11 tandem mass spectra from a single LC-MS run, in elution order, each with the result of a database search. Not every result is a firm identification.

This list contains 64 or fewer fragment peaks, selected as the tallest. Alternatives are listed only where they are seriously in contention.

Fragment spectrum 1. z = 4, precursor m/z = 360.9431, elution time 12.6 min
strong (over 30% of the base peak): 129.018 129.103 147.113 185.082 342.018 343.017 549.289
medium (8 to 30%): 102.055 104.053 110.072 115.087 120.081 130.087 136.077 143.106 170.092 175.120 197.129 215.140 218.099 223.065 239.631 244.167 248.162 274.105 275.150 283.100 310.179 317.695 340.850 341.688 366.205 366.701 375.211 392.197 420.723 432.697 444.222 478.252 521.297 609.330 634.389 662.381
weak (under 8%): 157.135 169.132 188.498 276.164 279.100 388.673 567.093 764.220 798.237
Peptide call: RPSHAISEGLNMK isolated at M+1 (almost certain)
Monoisotopic mass: 1438.7351 Da
Bond coverage: 6 of 12
Source protein: Protoheme IX farnesyltransferase, mitochondrial (COX10, P21592)
Peaks accounted for: {"y1": 147.113, "y3": 392.197, "b4": 478.252, "b4^2": 239.631, "b5": 549.289, "b5^2": 275.150, "b6": 662.381, "b7^2": 375.211, "y1-18": 129.103, "y1-17": 130.087, "b7-18^2": 366.205, "a5": 521.297, "int(SEG)": 274.105, "immonium E": 102.055, "immonium M": 104.053, "immonium H": 110.072}

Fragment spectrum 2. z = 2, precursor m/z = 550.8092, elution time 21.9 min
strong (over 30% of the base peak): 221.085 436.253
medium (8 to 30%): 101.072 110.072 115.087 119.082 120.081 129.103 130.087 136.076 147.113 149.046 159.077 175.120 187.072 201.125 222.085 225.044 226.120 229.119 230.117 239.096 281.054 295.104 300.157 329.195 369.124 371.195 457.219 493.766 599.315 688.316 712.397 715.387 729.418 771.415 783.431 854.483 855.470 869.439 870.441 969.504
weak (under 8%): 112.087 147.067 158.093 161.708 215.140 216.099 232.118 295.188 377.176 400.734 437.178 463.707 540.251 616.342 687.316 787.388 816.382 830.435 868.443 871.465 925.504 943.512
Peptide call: LDAAIMRPGR isolated at M+1 (almost certain)
Monoisotopic mass: 1098.5968 Da
Bond coverage: 7 of 9
Source protein: Mitochondrial chaperone BCS1 (BCS1, P32839)
Peaks accounted for: {"y1": 175.120, "y3": 329.195, "y5": 616.342, "y6": 729.418, "y7^2": 400.734, "y8^2": 436.253, "y9^2": 493.766, "b2": 229.119, "b3": 300.157, "b4": 371.195, "b7": 771.415, "b9": 925.504, "y1-17": 158.093, "y5-17": 599.315, "y6-17": 712.397, "y7-17": 783.431, "y9-17": 969.504, "a2": 201.125, "int(DA-28)": 159.077, "int(DA)": 187.072, "immonium R-17": 112.087}

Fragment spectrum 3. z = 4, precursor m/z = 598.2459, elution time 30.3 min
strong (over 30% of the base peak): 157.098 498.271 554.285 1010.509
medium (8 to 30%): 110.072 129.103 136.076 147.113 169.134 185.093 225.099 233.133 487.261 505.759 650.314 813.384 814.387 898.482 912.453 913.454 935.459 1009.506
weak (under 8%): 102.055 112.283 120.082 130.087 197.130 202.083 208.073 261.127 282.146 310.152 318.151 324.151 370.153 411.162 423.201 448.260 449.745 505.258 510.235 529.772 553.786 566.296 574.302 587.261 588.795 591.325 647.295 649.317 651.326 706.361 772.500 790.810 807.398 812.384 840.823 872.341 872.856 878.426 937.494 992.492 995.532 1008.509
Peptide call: SHGEVHYYEAEAYDVDPENK, carrying a calcium ion in place of two protons (+37.947 Da) at an undetermined site (about even)
Peaks accounted for: {"y1": 147.113, "y4": 487.261, "y13^2": 790.810, "y14^2": 872.341, "b2": 225.099, "b4": 411.162, "b5": 510.235, "b6": 647.295, "b6^2": 324.151, "b10^2": 587.261, "y1-18": 129.103, "y1-17": 130.087, "immonium E": 102.055, "immonium H": 110.072, "immonium Y": 136.076}

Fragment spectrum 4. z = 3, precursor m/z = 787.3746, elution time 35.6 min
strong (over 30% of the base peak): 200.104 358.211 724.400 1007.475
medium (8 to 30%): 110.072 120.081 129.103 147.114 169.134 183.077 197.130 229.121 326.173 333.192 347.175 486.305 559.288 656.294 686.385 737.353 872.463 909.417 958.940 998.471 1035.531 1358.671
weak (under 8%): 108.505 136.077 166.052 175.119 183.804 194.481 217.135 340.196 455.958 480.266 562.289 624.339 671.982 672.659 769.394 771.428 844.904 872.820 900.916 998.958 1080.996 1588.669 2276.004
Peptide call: AQFPVETNN[Deamidated]GEHYWAEKPNK (highly likely)
Monoisotopic mass: 2359.0869 Da
Bond coverage: 13 of 19
Source protein: Carnitine O-acetyltransferase, mitochondrial (CAT2, P32796)
Peaks accounted for: {"y1": 147.114, "y3": 358.211, "y4": 486.305, "y6": 686.385, "y7": 872.463, "y8": 1035.531, "y11": 1358.671, "y12^2": 737.353, "y14^2": 844.904, "y15^2": 909.417, "y16^2": 958.940, "y17^2": 1007.475, "y17^3": 671.982, "y18^2": 1080.996, "b2": 200.104, "b3": 347.175, "y1-18": 129.103, "y15-17^2": 900.916, "y17-18^2": 998.471, "y17-17^2": 998.958, "b2-17": 183.077, "int(PV-28)": 169.134, "int(PV)": 197.130, "int(VE)": 229.121, "int(PVE)": 326.173, "int(PVETNN[Deamidated])": 656.294, "immonium H": 110.072, "immonium F": 120.081, "immonium Y": 136.077}

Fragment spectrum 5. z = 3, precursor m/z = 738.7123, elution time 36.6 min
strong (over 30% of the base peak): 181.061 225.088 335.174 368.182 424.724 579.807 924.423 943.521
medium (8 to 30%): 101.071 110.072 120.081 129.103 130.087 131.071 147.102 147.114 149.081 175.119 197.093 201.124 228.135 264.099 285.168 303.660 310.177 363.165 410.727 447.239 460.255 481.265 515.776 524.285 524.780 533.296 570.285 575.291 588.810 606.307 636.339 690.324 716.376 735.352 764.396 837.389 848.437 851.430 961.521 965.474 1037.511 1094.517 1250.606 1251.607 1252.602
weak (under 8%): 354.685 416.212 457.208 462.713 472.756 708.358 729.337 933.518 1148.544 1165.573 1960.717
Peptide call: QRPSHELLSQLSFDQHYK isolated at M+1 (almost certain)
Monoisotopic mass: 2212.1025 Da
Bond coverage: 14 of 17
Source protein: [Pyruvate dehydrogenase (acetyl-transferring)] kinase 1, mitochondrial (PKP1, P40530)
Peaks accounted for: {"y1": 147.114, "y2": 310.177, "y3": 447.239, "y4": 575.291, "y5": 690.324, "y6": 837.389, "y7": 924.423, "y7^2": 462.713, "y8": 1037.511, "y9": 1165.573, "y10": 1252.602, "b2": 285.168, "b5": 606.307, "b5^2": 303.660, "b6": 735.352, "b6^2": 368.182, "b7": 848.437, "b7^2": 424.724, "b8": 961.521, "b8^2": 481.265, "b9^2": 524.780, "b10^2": 588.810, "y1-18": 129.103, "y1-17": 130.087, "y9-17": 1148.544, "b7-17^2": 416.212, "b8-18": 943.521, "b8-17^2": 472.756, "b9-18^2": 515.776, "b10-18^2": 579.807, "b11-18^2": 636.339, "a1": 101.071, "int(LS)": 201.124, "immonium H": 110.072, "immonium F": 120.081}

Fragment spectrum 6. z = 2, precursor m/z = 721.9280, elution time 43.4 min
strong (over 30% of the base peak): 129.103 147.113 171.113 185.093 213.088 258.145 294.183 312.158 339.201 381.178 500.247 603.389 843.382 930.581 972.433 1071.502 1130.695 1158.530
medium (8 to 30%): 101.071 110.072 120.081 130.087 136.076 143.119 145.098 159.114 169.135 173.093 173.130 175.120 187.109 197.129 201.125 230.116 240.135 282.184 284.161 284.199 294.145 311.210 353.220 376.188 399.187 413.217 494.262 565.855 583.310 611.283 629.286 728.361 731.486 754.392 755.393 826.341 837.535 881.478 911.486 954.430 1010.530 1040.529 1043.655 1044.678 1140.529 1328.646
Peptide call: DPVSLAQKPIVFK isolated at M+1 (almost certain)
Monoisotopic mass: 1440.8341 Da
Bond coverage: 9 of 12
Source protein: ATP-dependent permease MDL1, mitochondrial (MDL1, P33310)
Peaks accounted for: {"y1": 147.113, "y2": 294.183, "y5": 603.389, "y6": 731.486, "y8": 930.581, "y9": 1043.655, "y10": 1130.695, "y10^2": 565.855, "b2": 213.088, "b3": 312.158, "b4": 399.187, "b6": 583.310, "y1-18": 129.103, "y1-17": 130.087, "b3-18": 294.145, "b4-18": 381.178, "b5-18": 494.262, "a2": 185.093, "a3": 284.161, "immonium Q": 101.071, "immonium F": 120.081}

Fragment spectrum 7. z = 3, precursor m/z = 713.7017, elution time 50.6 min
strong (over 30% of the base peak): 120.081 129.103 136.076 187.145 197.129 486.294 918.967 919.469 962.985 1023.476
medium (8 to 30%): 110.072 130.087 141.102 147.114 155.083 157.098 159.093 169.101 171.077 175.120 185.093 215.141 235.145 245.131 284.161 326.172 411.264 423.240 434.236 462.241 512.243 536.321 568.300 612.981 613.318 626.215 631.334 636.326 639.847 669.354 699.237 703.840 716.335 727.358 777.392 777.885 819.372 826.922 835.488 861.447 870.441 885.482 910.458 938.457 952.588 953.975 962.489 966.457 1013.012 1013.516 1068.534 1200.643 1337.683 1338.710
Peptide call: ITSPSVTDHGGHNWLIFTR isolated at M+1 (almost certain)
Monoisotopic mass: 2137.0705 Da
Bond coverage: 12 of 18
Source protein: Cytochrome b termination protein 1 (CBT1, P36038)
Peaks accounted for: {"y1": 175.120, "y3": 423.240, "y4": 536.321, "y6": 835.488, "y10": 1200.643, "y11": 1337.683, "y11^2": 669.354, "y13^2": 777.392, "y14^2": 826.922, "y15^2": 870.441, "y16^2": 918.967, "y16^3": 612.981, "y17^2": 962.489, "y18^2": 1013.012, "b2": 215.141, "b9": 938.457, "y15-18^2": 861.447, "y16-17^2": 910.458, "y17-17^2": 953.975, "b2-18": 197.129, "b3-18": 284.161, "a2": 187.145, "immonium H": 110.072, "immonium F": 120.081, "immonium W": 159.093, "y16^3+i": 613.318, "y16^2+i": 919.469, "y17^2+i": 962.985, "y18^2+i": 1013.516}

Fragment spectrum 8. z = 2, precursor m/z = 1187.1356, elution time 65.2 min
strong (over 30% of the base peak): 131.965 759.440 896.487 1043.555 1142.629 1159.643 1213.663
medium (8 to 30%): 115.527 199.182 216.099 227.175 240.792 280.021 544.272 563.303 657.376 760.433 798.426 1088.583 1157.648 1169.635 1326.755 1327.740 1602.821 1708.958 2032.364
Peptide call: LLGSASAGIM[Oxidation]EIAVFHPVDTISK isolated at M+1 (highly likely)
Monoisotopic mass: 2371.2457 Da
Bond coverage: 8 of 22
Source protein: Mitochondrial GTP/GDP carrier protein 1 (GGC1, P38988)
Peaks accounted for: {"y5": 563.303, "y8": 896.487, "y9": 1043.555, "y10": 1142.629, "y11": 1213.663, "y12": 1326.755, "y14": 1602.821, "b2": 227.175, "b16-18^2": 798.426, "a2": 199.182, "int(GSA)": 216.099}

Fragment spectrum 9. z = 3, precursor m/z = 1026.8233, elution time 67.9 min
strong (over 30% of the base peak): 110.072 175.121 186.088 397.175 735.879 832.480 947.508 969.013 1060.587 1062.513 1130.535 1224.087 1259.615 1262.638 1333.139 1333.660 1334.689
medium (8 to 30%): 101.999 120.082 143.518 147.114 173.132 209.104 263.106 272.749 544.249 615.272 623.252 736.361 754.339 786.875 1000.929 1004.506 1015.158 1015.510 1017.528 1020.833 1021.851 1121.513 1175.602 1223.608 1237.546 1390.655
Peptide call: QGLDFASVHDSYWTHASDIDTMNVVLR isolated at M+1 (highly likely)
Monoisotopic mass: 3076.4349 Da
Bond coverage: 12 of 26
Source protein: DNA-directed RNA polymerase, mitochondrial (RPO41, P13433)
Peaks accounted for: {"y1": 175.121, "y7": 832.480, "y8": 947.508, "y9": 1060.587, "y10": 1175.602, "y11": 1262.638, "y12": 1333.660, "y13^2": 735.879, "y17^2": 1004.506, "y19^2": 1130.535, "y21^2": 1223.608, "b2": 186.088, "y19-18^2": 1121.513, "b4-17": 397.175, "b5-17": 544.249, "b6-17": 615.272, "b18-17^2": 1000.929, "prec-17^3": 1020.833, "int(HA)": 209.104, "int(DF)": 263.106, "immonium H": 110.072, "immonium F": 120.082}

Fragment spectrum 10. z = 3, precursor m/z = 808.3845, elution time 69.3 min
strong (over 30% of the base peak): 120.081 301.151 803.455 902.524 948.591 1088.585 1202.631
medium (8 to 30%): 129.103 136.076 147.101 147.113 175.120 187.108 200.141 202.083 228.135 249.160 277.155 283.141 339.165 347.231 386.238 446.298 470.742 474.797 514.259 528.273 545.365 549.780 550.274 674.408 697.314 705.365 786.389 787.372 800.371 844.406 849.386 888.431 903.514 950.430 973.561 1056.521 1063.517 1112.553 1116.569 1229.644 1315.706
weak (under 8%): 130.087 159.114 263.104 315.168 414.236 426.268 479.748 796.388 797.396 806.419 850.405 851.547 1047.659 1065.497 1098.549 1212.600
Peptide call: YIVDTNNMNFFITSDSDVQAK isolated at M+1 (more likely than not)
Peaks accounted for: {"y1": 147.113, "y8": 849.386, "y9": 950.430, "y10": 1063.517, "b2": 277.155, "y1-18": 129.103, "y1-17": 130.087, "y6-18^2": 315.168, "a2": 249.160, "immonium F": 120.081, "immonium Y": 136.076}

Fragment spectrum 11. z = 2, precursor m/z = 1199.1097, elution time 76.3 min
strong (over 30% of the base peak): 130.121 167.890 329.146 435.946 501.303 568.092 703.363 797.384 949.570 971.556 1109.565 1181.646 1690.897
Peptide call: NDVYDVGVLAQITSAFPSKDEK isolated at M+1 (about even)
Peaks accounted for: {"y6": 703.363, "y10": 1109.565, "y16": 1690.897, "b3": 329.146}

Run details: Species sampled: Saccharomyces cerevisiae. The sample: material: mitochondria; genotype: wild type; method: Orbitrap Exploris 480, DDA positive mode. The peptides result from digestion with trypsin. Peptides were fragmented with HCD.